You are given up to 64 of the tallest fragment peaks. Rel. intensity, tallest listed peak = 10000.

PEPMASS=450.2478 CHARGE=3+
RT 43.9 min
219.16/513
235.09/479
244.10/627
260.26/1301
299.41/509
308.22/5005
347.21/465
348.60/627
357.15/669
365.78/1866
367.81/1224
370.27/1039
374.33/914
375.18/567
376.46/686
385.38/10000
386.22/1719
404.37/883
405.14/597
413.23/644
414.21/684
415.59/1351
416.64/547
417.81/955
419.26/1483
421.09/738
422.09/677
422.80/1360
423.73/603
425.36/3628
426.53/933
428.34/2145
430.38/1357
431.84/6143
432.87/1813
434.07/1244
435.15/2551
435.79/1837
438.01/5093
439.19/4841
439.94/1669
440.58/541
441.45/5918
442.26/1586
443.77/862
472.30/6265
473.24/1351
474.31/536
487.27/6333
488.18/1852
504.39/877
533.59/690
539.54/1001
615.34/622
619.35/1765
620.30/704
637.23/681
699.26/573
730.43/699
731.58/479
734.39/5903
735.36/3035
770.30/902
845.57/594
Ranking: {"KTSGIQDFPDLK": "confident, 99%"}
Precursor mass error: +13.4 ppm
Explained intensity: 40%
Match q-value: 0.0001
Neutral mass: 1347.722 Da
Order not fixed by the main ion series: K1-G4, P9-D10, L11-K12
Ion assignments: 260.26 -> y2+, 308.22 -> b6++, 365.78 -> b7++, 367.81 -> y6++, 374.33 -> b4+, 430.38 -> b8-H2O++, 431.84 -> y7++, 472.30 -> y4+, 473.24 -> y4+ iso1, 487.27 -> b5+, 488.18 -> b5+ iso1, 615.34 -> b6+, 619.35 -> y5+, 620.30 -> y5+ iso1, 730.43 -> b7+, 734.39 -> y6+, 735.36 -> y6+ iso1

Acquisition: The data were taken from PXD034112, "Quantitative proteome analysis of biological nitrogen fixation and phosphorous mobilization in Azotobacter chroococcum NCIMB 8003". Label-free quantitative proteomics of the free-living diazotroph Azotobacter chroococcum grown under nitrogen-fixing (diazotrophic) and/or phosphorus-mobilizing conditions. Cells were sampled at matched growth and consumption rates to compare proteome changes between conditions. The dataset was later reanalysed to test how statistical methods affect functional enrichment. Sample details: organism: Azotobacter chroococcum; strain: NCIMB 8003; material: cells. Digestion of the proteins employed trypsin. For these measurements the instrument was Orbitrap Fusion and fragmentation was done by CID. Fragment m/z values are accurate only to about 0.5.